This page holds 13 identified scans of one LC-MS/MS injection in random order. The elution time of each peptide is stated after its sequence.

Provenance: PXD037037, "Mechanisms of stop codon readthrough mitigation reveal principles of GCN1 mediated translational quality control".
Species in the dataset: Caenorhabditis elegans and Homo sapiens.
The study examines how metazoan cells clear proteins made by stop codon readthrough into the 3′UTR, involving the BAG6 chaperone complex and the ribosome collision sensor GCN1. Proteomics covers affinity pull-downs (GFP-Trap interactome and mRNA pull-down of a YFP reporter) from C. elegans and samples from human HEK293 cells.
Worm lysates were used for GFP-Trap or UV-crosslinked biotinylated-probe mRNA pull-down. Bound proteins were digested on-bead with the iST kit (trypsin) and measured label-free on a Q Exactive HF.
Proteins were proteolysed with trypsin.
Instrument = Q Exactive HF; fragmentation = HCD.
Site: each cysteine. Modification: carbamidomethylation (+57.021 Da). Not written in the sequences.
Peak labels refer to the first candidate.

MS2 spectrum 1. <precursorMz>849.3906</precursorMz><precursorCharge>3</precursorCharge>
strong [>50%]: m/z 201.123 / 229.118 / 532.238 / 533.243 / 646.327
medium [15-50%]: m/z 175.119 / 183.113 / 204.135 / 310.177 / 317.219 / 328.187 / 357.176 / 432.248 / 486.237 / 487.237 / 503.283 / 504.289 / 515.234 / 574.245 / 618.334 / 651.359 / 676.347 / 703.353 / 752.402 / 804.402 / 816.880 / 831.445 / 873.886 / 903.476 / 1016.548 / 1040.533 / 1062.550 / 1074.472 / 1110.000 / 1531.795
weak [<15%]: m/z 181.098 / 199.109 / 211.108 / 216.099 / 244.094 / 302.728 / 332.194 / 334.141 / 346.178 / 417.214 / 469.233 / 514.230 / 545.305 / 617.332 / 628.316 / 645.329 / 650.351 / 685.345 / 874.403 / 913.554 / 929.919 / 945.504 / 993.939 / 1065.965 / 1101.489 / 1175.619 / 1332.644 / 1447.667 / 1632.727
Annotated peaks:
175.12  y1
201.12  a2
211.11  b2-H2O
216.10  int. AGS
229.12  b2
310.18  b3-H2O
328.19  b3
545.31  y4
676.35  y5
804.40  y6
816.88  y13++
873.89  y14++
903.48  y7
929.92  y15-NH3++
993.94  y16-NH3++
1040.53  y8
1065.97  y18-NH3++
1074.47  y18++
1101.49  y19-NH3++
1110.00  y19++
1332.64  y10
1447.67  y11
1632.73  y13
Match: EVVAGSQENGQDYEHVQMLQER
Probability correct: 99%
Recorded at 83.2 min

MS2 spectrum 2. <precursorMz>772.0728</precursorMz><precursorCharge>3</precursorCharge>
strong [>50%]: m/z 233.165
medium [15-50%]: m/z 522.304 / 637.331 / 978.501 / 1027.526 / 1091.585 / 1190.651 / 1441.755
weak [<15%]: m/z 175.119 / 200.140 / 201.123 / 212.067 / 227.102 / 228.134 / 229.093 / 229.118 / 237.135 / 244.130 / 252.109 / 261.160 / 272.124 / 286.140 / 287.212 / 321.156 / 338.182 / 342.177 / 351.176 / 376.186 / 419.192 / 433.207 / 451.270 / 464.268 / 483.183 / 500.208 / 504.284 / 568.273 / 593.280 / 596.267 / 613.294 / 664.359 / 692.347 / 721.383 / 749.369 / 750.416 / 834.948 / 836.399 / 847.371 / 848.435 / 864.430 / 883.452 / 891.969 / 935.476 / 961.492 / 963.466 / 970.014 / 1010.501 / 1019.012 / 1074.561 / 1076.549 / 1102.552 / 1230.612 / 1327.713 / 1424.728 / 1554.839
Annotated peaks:
175.12  y1
200.14  int. NI-CO
201.12  int. ID-CO
228.13  int. NI
229.09  int. NN
229.12  int. ID
233.17  a2
237.14  int. HV
252.11  int. NH
261.16  b2
272.12  int. DGV
286.14  int. IDG
321.16  y2-NH3
338.18  y2
342.18  int. NNI
351.18  int. NHV
376.19  b3
433.21  b4
451.27  y3
522.30  y4
637.33  y5
664.36  y11++
721.38  y12++
750.42  y6
834.95  y14++
883.45  y15-NH3++
891.97  y15++
970.01  y17++
978.50  y8
1019.01  y18-NH3++
1027.53  y18++
1074.56  y9-NH3
1091.59  y9
1190.65  y10
1327.71  y11
1424.73  y12-NH3
1441.76  y12
1554.84  y13
Match: FIDGVNNINHVLNNIDAIYR
Probability correct: 99%
Recorded at 141.6 min

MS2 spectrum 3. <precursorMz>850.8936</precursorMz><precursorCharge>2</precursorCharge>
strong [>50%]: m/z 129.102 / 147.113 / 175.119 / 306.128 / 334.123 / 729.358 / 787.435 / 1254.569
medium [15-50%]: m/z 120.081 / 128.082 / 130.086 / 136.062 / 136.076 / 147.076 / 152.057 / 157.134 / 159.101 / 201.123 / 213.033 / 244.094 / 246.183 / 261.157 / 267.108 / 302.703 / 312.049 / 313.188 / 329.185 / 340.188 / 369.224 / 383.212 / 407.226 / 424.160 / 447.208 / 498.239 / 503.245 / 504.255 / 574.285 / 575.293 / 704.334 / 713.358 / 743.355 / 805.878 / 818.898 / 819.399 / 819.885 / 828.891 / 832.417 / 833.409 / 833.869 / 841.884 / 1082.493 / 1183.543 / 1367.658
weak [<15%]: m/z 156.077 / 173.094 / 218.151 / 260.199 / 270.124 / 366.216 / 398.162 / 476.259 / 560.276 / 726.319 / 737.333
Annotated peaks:
129.10  y1-H2O
130.09  y1-NH3
147.11  y1
201.12  y2-NH3
218.15  y2
270.12  b2-CH4SO
306.13  a2
334.12  b2
383.21  b3-CH4SO
447.21  b3
498.24  y9++
729.36  y7
818.90  prec-CH4SO++
819.40  prec-CH4SO++ 13C
841.88  prec-H2O++
1082.49  y10
1183.54  y11
1254.57  y12
1367.66  y13
Match: M[Oxidation]WIATSEHPGDQNAK
Probability correct: 99%
Recorded at 47.3 min

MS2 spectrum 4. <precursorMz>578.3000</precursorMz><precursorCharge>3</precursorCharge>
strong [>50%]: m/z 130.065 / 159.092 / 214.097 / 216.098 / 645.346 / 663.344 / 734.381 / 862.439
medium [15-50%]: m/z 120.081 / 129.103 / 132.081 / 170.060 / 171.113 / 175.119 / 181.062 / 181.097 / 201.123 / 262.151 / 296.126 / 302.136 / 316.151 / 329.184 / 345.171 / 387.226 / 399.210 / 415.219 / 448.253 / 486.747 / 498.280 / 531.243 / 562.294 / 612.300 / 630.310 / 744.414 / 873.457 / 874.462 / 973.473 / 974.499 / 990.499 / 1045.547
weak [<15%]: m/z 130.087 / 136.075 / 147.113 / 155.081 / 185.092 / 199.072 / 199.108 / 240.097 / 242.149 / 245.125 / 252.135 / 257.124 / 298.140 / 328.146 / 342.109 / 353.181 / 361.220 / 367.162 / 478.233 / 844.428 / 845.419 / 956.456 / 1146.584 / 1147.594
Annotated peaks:
175.12  y1
199.07  b2-NH3
216.10  b2
245.13  y2-NH3
262.15  y2
298.14  int. LSD-H2O
302.14  int. SDV
316.15  int. LSD
329.18  b3
361.22  y3
415.22  int. LSDV
448.25  y4
486.75  y9-H2O++
531.24  b5
562.29  y5
612.30  b6-H2O
630.31  b6
663.34  y6
734.38  y7
844.43  y8-H2O
845.42  y8-NH3
862.44  y8
973.47  y9-NH3
990.50  y9
Match: SQLSDVIQQATNSVSR
Probability correct: 99%
Probably co-isolated: WWDPTATEVFVHSR (3+), giving y3 399.21, y4 498.28, y5 645.35, y6 744.41, y7 873.46, y9 1045.55
Recorded at 131.0 min

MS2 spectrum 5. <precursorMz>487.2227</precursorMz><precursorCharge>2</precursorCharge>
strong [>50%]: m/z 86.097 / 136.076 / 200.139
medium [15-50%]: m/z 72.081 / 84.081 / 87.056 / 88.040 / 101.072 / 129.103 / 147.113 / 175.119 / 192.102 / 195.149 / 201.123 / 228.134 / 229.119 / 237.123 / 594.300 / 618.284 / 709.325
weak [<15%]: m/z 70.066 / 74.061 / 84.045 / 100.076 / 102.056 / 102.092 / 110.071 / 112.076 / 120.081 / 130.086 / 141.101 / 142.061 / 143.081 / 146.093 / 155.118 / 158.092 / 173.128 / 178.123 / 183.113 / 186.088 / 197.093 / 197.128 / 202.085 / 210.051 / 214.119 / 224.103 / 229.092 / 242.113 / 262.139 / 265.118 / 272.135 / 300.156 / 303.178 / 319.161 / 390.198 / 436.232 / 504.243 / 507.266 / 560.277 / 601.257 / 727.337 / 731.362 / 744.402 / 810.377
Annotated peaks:
74.06  immonium T
87.06  immonium N
88.04  immonium D
120.08  immonium F
136.08  immonium Y
158.09  y1-NH3
175.12  y1
237.12  a2
265.12  b2
272.14  y2-NH3
436.23  y3
507.27  y4
594.30  y5
709.33  y6
810.38  y7
Match: YTDSAFNR
Probability correct: 99%
Recorded at 33.2 min

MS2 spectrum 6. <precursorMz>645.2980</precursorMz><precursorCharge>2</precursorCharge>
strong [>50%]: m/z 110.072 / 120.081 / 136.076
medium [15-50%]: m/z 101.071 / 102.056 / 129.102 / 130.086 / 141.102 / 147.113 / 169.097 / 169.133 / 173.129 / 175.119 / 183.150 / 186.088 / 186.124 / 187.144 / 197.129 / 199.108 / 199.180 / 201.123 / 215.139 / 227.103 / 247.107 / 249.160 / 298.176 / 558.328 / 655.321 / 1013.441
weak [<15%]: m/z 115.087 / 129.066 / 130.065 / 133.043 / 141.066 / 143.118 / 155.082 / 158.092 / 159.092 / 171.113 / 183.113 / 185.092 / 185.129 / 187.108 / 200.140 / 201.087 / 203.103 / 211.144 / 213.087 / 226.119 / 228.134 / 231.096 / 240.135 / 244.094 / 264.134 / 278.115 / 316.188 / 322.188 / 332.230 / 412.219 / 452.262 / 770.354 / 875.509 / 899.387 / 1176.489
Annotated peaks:
102.06  immonium E
120.08  immonium F
136.08  immonium Y
158.09  y1-NH3
175.12  y1
249.16  a2
322.19  y2
655.32  y5
770.35  y6
899.39  y7
1013.44  y8
1176.49  y9
Match: IYNEDGFEFR
Probability correct: 99%
Recorded at 93.7 min

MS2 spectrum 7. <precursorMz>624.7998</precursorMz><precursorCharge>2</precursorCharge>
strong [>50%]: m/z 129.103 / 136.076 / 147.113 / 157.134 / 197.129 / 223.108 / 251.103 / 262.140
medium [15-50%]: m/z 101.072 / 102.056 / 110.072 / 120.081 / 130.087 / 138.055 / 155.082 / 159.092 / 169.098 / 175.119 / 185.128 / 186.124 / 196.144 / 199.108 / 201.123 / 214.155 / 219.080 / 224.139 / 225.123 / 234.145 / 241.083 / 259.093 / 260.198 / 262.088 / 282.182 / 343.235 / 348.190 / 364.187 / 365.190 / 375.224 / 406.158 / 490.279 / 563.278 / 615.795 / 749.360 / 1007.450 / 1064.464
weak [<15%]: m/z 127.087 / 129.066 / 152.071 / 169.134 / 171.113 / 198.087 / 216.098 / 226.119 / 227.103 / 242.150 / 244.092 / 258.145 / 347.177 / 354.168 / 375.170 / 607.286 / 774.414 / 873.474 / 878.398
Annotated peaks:
101.07  a1
102.06  immonium E
129.10  y1-H2O
130.09  y1-NH3
147.11  y1
159.09  immonium W
214.16  a2
224.14  b2-H2O
225.12  b2-NH3
234.15  y2
242.15  b2
348.19  y3
354.17  b3-NH3
563.28  y5
615.80  prec-H2O++
749.36  y6
878.40  y7
1007.45  y8
Match: QLEEWSQNSK
Probability correct: 99%
Recorded at 44.3 min

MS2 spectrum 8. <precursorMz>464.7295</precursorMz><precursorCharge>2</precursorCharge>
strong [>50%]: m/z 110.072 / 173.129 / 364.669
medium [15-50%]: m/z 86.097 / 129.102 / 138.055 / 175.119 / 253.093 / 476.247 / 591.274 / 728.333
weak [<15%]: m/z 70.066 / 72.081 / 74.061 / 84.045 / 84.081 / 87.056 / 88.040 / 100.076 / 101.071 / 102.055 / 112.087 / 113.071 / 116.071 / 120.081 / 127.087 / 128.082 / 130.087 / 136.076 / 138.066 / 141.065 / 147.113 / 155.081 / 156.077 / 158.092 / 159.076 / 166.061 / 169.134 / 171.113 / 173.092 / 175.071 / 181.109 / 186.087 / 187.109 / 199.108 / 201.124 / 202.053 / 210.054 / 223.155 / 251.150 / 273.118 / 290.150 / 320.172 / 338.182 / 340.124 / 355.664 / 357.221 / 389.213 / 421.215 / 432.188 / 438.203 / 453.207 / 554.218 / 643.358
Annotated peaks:
72.08  immonium V
86.10  immonium L/I
88.04  immonium D
110.07  immonium H
112.09  immonium R-NH3
158.09  y1-NH3
173.13  a2
175.12  y1
187.11  int. SV
201.12  b2
223.16  int. LH-CO
251.15  int. LH
253.09  int. HD
273.12  y2-NH3
320.17  b3-H2O
338.18  b3
340.12  int. HDS
355.66  y6-H2O++
364.67  y6++
389.21  y3
421.22  y7++
453.21  b4
476.25  y4
591.27  y5
728.33  y6
Match: SLHDSVDR
Probability correct: 99%
Recorded at 13.9 min

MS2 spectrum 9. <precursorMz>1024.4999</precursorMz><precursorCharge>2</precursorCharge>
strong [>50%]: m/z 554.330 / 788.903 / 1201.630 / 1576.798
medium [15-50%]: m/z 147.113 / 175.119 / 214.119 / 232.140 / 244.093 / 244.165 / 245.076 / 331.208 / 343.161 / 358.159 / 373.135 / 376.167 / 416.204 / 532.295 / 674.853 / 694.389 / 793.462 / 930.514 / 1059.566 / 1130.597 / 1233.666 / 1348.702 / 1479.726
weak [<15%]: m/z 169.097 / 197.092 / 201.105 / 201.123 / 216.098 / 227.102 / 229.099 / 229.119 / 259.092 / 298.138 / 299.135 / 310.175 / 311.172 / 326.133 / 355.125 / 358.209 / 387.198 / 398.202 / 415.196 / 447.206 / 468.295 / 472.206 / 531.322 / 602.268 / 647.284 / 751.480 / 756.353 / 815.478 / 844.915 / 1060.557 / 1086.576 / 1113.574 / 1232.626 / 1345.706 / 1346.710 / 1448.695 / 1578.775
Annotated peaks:
175.12  y1
197.09  b2-NH3
201.11  int. PM-CO
201.12  int. SI
214.12  b2
216.10  int. NE-CO
227.10  int. EP
229.10  int. PM
232.14  y2
244.09  int. NE
259.09  int. EE
326.13  b3-NH3
331.21  y3
343.16  b3
355.13  int. NEE-H2O
373.14  int. NEE
376.17  int. PMF
447.21  int. PMFA
472.21  b4
531.32  y5
647.28  int. PMFAAE
674.85  y12++
694.39  y6
788.90  y14++
793.46  y7
844.92  y15-NH3++
930.51  y8
1059.57  y9
1113.57  y10-NH3
1130.60  y10
1201.63  y11
1348.70  y12
1479.73  y13
1576.80  y14
Match: VNEEPMFAAEHVYSIVGR
Probability correct: 99%
Recorded at 134.7 min

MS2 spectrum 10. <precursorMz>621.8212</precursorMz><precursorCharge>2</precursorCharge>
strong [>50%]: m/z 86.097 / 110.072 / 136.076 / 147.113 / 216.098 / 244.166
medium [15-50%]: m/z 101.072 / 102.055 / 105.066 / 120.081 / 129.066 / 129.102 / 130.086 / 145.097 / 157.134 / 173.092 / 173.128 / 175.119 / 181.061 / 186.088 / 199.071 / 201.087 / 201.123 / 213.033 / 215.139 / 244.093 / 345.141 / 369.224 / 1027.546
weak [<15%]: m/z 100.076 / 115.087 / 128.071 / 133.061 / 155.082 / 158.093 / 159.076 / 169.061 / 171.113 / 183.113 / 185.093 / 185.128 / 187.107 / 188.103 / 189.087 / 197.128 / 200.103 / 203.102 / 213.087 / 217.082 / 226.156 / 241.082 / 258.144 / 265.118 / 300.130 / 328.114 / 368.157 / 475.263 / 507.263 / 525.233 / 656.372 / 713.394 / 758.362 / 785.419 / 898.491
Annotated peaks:
86.10  immonium L/I
101.07  immonium Q
102.06  immonium E
129.10  y1-H2O
130.09  y1-NH3
147.11  y1
186.09  int. GGA
188.10  a2
199.07  b2-NH3
216.10  b2
226.16  y2-H2O
244.17  y2
300.13  int. NGGA
328.11  b3-NH3
345.14  b3
656.37  y7
785.42  y8
898.49  y9
1027.55  y10
Match: SQELENGGAIPK
Probability correct: 99%
Recorded at 49.7 min

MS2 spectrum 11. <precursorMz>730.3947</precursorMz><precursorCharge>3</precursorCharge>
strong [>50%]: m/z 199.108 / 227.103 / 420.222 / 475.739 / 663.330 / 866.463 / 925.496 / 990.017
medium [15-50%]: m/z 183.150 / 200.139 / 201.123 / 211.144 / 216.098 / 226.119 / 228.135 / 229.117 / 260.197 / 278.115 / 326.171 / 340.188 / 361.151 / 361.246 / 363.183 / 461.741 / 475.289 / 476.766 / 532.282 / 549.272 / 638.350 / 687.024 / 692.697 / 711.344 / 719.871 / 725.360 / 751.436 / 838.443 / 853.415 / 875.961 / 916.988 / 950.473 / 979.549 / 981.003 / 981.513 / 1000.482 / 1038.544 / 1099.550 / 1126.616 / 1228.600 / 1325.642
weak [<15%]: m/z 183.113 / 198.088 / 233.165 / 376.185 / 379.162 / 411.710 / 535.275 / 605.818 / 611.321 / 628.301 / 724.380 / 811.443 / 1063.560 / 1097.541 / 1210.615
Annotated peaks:
183.15  a2
198.09  int. NT-H2O
199.11  int. PE-CO
201.12  int. EV-CO
211.14  b2
216.10  int. NT
226.12  int. PQ
227.10  int. PE
229.12  int. EV
260.20  y2
278.12  int. YN
326.17  int. PEV
340.19  b3
361.15  int. YNT-H2O
361.25  y3
376.19  int. FLD
379.16  int. YNT
475.29  y4
532.28  b9++
605.82  b10++
638.35  y5
692.70  y17+++
719.87  b12++
725.36  int. PEVERN
751.44  y6
811.44  y13++
838.44  b7
866.46  y7
875.96  y14++
916.99  y15-NH3++
925.50  y15++
979.55  y8
981.00  y16-H2O++
981.51  y16-H2O++ 13C
990.02  y16++
1038.54  y17++
1063.56  b9
1126.62  y9
1210.62  b10
Match: LPEVERNPQFLDLYNTIK
Probability correct: 99%
Recorded at 140.3 min

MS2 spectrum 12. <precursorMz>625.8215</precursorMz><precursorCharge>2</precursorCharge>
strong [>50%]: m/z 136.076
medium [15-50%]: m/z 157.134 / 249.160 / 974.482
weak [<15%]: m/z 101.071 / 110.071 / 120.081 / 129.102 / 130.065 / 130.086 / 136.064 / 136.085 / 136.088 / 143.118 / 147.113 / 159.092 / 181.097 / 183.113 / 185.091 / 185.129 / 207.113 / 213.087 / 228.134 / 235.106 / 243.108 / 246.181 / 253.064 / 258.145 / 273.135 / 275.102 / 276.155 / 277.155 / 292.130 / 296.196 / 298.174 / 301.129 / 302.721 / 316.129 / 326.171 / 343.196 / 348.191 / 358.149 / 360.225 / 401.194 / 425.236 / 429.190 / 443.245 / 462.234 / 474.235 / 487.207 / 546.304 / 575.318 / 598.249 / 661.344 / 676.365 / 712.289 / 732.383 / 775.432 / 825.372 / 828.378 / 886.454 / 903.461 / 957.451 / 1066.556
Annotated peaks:
129.10  y1-H2O
130.09  y1-NH3
136.08  immonium Y
147.11  y1
159.09  immonium W
207.11  int. YA-CO
235.11  int. YA
243.11  int. AGN
246.18  y2
249.16  a2
273.14  int. NW-CO
277.16  b2
292.13  int. YAG
301.13  int. NW
343.20  y3-NH3
348.19  b3
358.15  int. GNW
360.23  y3
429.19  int. AGNW
487.21  int. NWW
546.30  y4
732.38  y5
957.45  y8-NH3
974.48  y8
Match: LYAGNWWNVK
Probability correct: 99%
Recorded at 118.3 min

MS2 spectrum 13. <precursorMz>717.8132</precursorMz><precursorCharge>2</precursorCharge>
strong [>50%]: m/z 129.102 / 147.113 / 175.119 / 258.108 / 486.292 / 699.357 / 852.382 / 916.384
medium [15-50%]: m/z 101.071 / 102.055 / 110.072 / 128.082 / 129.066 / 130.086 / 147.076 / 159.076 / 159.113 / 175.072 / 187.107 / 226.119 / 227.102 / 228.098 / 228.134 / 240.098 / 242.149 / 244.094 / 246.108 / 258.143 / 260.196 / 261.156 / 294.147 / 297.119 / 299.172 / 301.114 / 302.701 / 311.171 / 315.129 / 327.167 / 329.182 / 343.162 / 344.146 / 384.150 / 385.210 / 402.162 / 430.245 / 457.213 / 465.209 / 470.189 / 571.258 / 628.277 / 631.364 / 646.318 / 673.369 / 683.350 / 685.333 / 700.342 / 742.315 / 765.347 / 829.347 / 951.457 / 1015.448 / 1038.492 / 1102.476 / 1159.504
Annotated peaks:
129.10  y1-H2O
130.09  y1-NH3
147.08  a2
147.11  y1
175.07  b2
228.10  int. STG-H2O
246.11  int. STG
258.11  b3-H2O
294.15  y2
315.13  b4-H2O
402.16  b5-H2O
457.21  y3
571.26  y4
628.28  y5
742.32  y6
765.35  y7-CH4SO
829.35  y7
852.38  y8-CH4SO
916.38  y8
951.46  y9-CH4SO
1015.45  y9
1102.48  y10
1159.50  y11
Match: SSTGSVSSNGNYM[Oxidation]K
Probability correct: 99%
Recorded at 19.3 min